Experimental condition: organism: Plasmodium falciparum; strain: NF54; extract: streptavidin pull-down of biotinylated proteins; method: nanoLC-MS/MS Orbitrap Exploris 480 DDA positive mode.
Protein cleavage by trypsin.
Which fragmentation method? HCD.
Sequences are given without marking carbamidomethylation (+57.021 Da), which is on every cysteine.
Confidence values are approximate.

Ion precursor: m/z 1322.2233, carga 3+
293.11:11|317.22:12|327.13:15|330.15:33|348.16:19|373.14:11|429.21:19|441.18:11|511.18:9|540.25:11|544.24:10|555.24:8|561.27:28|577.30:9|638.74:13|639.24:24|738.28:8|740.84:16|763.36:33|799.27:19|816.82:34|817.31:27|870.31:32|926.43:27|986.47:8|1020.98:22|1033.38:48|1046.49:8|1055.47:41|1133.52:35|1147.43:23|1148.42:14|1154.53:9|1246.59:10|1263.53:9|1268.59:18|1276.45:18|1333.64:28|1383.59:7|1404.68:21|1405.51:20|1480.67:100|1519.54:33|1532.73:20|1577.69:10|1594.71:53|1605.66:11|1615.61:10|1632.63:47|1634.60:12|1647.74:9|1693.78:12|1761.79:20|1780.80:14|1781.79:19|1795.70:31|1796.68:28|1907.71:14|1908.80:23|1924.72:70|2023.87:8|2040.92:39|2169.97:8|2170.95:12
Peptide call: HEDEQCAYNEENIYEPYSVNPDNVEYGEEMVAK
ID confidence: 99%
Mods: only the fixed ones; Molecular formula: C169H242N42O65S2; Error: +3.0 ppm; Share of listed intensity explained: 75%; Backbone bonds with an ion: 24 of 32; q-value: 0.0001; Neutral mass: 3963.648 Da; Stretches of unproven order: H1-E4, P16-Y17, G27-E28, E29-M30, V31-K33
Fragment ions:
293.11:11 (YE internal)|317.22:12 (y3)|327.13:15 (NPD internal)|330.15:33 (PYS-H2O internal)|348.16:19 (PYS internal)|373.14:11 (DEQ internal)|429.21:19 (unassigned)|441.18:11 (NPDN internal)|511.18:9 (b4)|540.25:11 (unassigned)|544.24:10 (unassigned)|555.24:8 (PDNVE internal)|561.27:28 (PYSVN internal)|577.30:9 (y5)|638.74:13 (b10++)|639.24:24 (b5)|738.28:8 (unassigned)|740.84:16 (y13++)|763.36:33 (y7)|799.27:19 (b6)|816.82:34 (b13++)|817.31:27 (unassigned)|870.31:32 (b7)|926.43:27 (y8)|986.47:8 (unassigned)|1020.98:22 (y18++)|1033.38:48 (b8)|1046.49:8 (unassigned)|1055.47:41 (y9)|1133.52:35 (unassigned)|1147.43:23 (b9)|1148.42:14 (unassigned)|1154.53:9 (y10)|1246.59:10 (unassigned)|1263.53:9 (unassigned)|1268.59:18 (y11)|1276.45:18 (b10)|1333.64:28 (unassigned)|1383.59:7 (y12)|1404.68:21 (unassigned)|1405.51:20 (b11)|1480.67:100 (y13)|1519.54:33 (b12)|1532.73:20 (unassigned)|1577.69:10 (y14-NH3)|1594.71:53 (y14)|1605.66:11 (unassigned)|1615.61:10 (b13-NH3)|1632.63:47 (b13)|1634.60:12 (unassigned)|1647.74:9 (unassigned)|1693.78:12 (y15)|1761.79:20 (unassigned)|1780.80:14 (y16)|1781.79:19 (y16 iso1)|1795.70:31 (b14)|1796.68:28 (unassigned)|1907.71:14 (b15-NH3)|1908.80:23 (unassigned)|1924.72:70 (b15)|2023.87:8 (y18-NH3)|2040.92:39 (y18)|2169.97:8 (y19)|2170.95:12 (unassigned)